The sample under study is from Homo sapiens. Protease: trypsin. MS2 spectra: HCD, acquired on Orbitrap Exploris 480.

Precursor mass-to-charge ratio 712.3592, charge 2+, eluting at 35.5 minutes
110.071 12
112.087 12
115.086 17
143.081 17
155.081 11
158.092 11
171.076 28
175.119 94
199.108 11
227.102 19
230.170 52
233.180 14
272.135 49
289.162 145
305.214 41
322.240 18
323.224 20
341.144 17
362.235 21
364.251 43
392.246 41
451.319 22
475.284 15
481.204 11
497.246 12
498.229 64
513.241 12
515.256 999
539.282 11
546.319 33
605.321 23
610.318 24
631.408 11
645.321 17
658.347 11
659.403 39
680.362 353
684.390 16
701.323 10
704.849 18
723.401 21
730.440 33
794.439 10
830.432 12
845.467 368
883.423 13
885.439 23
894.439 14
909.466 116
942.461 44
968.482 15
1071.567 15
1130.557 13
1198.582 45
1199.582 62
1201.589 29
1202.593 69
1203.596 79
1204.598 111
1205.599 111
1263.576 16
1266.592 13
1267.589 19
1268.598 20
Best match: [TMTpro]-SM[Oxidation]ALADPENR
Chance of being right: 0.99
PTMs: a TMTpro tag on the N-terminus and oxidation on M2 | Molecular formula: C52[13C]7H99N15[15N]2O21S | Calculated monoisotopic mass: 1422.7098 Da | Precursor mass error: -4.2 ppm | Cleavages seen: 8 of 9 | From protein: Beta-1-syntrophin (SNTB1, Q13884) | Position in protein: 254-263 | Species: Homo sapiens | Observed mass: 1422.704 Da | Order taken from the database: P7-E8
Ion assignments:
mz,ion
112.087,immonium R-NH3
158.092,y1-NH3
175.119,y1
199.108,internal PE-CO
227.102,internal PE
272.135,y2-NH3
289.162,y2
305.214,intact tag
341.144,internal PEN
364.251,a1
392.246,b1
475.284,b2-CH4SO
497.246,y4-H2O
498.229,y4-NH3
515.256,y4
539.282,b2
546.319,b3-CH4SO
610.318,b3
659.403,b4-CH4SO
680.362,precursor-CH4SO²⁺
701.323,y6
723.401,b4
730.440,b5-CH4SO
794.439,b5
845.467,b6-CH4SO
885.439,y8
909.466,b6
968.482,y9-CH4SO
1071.567,b8-CH4SO